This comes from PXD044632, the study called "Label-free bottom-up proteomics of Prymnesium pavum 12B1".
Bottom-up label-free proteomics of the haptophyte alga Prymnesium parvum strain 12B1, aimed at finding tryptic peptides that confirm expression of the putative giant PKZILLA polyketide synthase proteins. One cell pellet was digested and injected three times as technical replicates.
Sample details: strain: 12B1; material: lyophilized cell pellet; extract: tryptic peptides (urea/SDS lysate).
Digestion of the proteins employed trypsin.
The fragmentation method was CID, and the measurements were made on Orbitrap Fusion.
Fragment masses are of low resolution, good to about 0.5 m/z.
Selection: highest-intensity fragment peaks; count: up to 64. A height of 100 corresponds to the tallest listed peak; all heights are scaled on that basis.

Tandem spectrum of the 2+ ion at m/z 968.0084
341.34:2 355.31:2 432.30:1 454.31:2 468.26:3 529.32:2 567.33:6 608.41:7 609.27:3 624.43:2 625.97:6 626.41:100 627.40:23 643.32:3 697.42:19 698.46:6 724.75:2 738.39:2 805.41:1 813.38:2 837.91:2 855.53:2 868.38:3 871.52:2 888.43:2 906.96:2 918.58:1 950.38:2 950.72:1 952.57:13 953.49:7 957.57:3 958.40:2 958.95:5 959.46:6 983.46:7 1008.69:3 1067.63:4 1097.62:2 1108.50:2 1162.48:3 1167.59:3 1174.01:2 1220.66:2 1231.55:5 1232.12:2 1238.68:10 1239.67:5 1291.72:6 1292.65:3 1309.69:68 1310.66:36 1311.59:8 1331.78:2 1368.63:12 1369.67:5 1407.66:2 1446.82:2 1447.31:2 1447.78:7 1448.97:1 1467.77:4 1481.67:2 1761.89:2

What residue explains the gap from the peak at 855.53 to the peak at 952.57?
Here the gap is 97.04, a match for proline (P) with its residue mass of 97.05.

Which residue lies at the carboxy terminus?
That is arginine (R).

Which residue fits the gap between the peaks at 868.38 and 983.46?
A difference of 115.08 is observed; it matches aspartate (D), residue mass 115.03.

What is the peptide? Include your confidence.
AVLALVGDEDPSAAPPGTVR
Estimated probability: 0.99

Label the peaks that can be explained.
y4 (432.30) | y5 +P (529.32) | y6 +P (626.41) | y7 +A (697.42) | y9 +SA (855.53) | y10 +P (952.57) | y11 +D (1067.63) | y14 +GDE (1368.63) | y15 +V (1467.77) | b5 (468.26) | b6 +V (567.33) | b7 +G (624.43) | b9 +DE (868.38) | b10 +D (983.46) | b12 +PS (1167.59) | b13 +A (1238.68) | b14 +A (1309.69) | y6-18 (608.41) | b13-18 (1220.66) | b14-18 (1291.72) | prec-18^2 (958.95) | y6 M+1 (627.40) | y7 M+1 (698.46) | y10 M+1 (953.49) | b13 M+1 (1239.67) | b14-18 M+1 (1292.65) | b14 M+1 (1310.66) | y14 M+1 (1369.67)

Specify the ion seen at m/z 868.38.
It is b9 at m/z 868.38: the first 9 residues (AVLALVGDE), charge 1+.

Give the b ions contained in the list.
b5, b6, b7, b9, b10, b12, b13 and b14.

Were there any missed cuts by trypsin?
No site was missed.